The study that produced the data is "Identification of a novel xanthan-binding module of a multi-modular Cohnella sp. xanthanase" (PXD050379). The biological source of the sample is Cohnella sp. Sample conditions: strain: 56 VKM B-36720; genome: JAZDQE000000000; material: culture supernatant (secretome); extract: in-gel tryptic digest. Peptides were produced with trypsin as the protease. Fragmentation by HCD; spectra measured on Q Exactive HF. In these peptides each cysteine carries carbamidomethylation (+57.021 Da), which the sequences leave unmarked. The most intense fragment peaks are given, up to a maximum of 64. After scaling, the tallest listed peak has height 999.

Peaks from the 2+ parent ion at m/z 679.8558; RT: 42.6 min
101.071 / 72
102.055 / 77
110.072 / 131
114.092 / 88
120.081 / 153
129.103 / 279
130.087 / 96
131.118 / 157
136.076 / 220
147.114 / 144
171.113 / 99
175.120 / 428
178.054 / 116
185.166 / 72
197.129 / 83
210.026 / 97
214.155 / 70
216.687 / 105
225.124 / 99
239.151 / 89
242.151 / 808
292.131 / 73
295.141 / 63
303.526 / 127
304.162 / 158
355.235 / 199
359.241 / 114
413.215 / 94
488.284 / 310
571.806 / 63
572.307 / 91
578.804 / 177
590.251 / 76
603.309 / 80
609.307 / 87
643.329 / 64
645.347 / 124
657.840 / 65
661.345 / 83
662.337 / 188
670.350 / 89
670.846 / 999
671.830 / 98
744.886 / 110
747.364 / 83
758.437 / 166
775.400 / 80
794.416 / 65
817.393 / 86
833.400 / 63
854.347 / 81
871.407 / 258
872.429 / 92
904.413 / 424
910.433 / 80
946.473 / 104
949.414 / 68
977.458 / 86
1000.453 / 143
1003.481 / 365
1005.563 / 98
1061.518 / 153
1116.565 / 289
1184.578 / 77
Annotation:
* 102.055 = immonium E
* 114.092 = a1
* 175.120 = y1
* 359.241 = y3
* 413.215 = b3
* 488.284 = y4
* 603.309 = y5
* 609.307 = y10 2+
* 670.846 = precursor-H2O 2+
* 833.400 = y7
* 871.407 = b7
* 946.473 = y8
* 1000.453 = b8
* 1061.518 = y9
* 1184.578 = b10
Putative peptide: [Acetyl]-VRDLTEDELAR
Probability correct: 0.65
Other contenders: something unlisted - 0.35